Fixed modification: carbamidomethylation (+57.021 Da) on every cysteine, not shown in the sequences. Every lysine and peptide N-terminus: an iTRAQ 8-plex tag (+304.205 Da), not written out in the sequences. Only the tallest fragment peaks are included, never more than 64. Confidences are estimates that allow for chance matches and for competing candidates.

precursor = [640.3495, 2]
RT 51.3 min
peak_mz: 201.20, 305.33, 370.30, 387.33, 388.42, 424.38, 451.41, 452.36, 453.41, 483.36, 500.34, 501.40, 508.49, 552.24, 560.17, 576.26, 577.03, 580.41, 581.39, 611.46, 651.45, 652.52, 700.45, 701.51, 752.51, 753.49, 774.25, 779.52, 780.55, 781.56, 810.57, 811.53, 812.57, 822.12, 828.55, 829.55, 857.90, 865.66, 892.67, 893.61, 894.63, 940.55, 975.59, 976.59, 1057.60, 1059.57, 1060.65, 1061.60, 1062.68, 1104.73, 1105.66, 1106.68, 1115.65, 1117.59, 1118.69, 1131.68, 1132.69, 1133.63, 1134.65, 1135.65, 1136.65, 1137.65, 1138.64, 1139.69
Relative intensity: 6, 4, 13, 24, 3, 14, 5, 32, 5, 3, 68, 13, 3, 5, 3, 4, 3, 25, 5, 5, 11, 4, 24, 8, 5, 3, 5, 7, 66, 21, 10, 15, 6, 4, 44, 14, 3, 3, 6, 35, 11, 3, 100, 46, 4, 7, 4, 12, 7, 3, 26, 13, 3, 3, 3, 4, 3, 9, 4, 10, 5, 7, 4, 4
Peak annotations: 370.30 y3-NH3 | 387.33 y3 | 388.42 y3 iso1 | 424.38 a1 | 452.36 b1 | 453.41 b1 iso1 | 483.36 y4-NH3 | 500.34 y4 | 501.40 y4 iso1 | 580.41 b2 | 581.39 b2 iso1 | 611.46 y5-H2O | 651.45 b3 | 652.52 b3 iso1 | 700.45 y6 | 701.51 y6 iso1 | 752.51 a4 | 780.55 b4 | 781.56 b4 iso1 | 810.57 y7-H2O | 811.53 y7-NH3 | 812.57 y7-NH3 iso1 | 828.55 y7 | 829.55 y7 iso1 | 893.61 b5 | 894.63 b5 iso1 | 1105.66 b7 | 1106.68 b7 iso1
Proposed sequence: FQAEIPDR (prob. 99%)
Chemical formula: C50[13C]7H90N15[15N]O17 | Calculated mass: 1278.6875 Da | Mass error: -2.4 ppm | Explained intensity: 63% | Cleavages seen: 6 of 7 | Measured neutral mass: 1278.684 Da

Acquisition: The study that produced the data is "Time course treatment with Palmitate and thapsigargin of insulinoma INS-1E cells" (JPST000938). Organism(s): Rattus rattus. Experimental condition: material: INS-1E insulinoma cells; strain: INS-1E. The protein sample was treated with trypsin for digestion. Mass spectrometer LTQ Orbitrap Velos, fragmentation CID. Fragments were measured at unit resolution, so match them within 0.5 m/z.